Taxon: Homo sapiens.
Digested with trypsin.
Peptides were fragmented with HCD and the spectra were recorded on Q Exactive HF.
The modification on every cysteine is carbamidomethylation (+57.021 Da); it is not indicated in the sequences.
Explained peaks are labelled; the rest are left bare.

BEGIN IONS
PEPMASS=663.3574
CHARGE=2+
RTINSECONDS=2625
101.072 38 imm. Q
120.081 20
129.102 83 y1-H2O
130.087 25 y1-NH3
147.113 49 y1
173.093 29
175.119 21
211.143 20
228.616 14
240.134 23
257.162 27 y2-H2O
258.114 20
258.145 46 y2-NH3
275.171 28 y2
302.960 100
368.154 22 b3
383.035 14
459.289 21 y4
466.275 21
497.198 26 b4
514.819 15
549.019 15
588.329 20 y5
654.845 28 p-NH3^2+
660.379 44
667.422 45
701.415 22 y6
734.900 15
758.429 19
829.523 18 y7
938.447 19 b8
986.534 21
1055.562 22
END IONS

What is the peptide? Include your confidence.
[-17.0265]-QQQEKLEALQK
ID confidence: very high

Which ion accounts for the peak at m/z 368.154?
At m/z 368.154 the ion is b3, which denotes the first 3 residues (QQQ), charge 1+.

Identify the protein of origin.
ATPase MORC2 (MORC2, Q9Y6X9), residues 570 to 580.

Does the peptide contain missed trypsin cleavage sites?
The missed-cleavage count is 1, with no cut after K5.

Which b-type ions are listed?
b3, b4 and b8.